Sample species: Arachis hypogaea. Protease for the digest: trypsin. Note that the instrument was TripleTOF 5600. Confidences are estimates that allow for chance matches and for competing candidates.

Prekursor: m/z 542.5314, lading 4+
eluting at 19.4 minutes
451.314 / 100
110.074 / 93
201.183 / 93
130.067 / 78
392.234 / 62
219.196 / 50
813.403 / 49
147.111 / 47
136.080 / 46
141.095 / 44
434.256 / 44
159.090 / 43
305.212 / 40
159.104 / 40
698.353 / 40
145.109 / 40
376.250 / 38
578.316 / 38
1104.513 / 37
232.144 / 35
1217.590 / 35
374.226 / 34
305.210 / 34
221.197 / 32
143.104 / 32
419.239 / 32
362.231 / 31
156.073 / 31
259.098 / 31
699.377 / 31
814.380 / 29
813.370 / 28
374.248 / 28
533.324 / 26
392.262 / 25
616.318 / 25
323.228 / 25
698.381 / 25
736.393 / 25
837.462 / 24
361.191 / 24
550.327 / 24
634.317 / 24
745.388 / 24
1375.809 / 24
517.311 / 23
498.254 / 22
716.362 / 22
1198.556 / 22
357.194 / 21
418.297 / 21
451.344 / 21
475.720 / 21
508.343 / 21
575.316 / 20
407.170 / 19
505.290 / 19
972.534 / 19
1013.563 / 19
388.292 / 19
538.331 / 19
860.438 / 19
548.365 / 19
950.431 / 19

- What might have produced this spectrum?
  (itraq8)-SWTGTIIGPHN(deam)TVHEGR
Assignment confidence: near certain

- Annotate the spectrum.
  imm H: 110.074
imm W: 159.090
tag ion: 305.210
b1: 392.234
y8 2+: 475.720
a2: 550.327
b2: 578.316
y6: 698.353
y13 2+: 716.362
b4: 736.393
y7: 813.370
y7 isotope: 814.380
y8: 950.431
y10: 1104.513
y11: 1217.590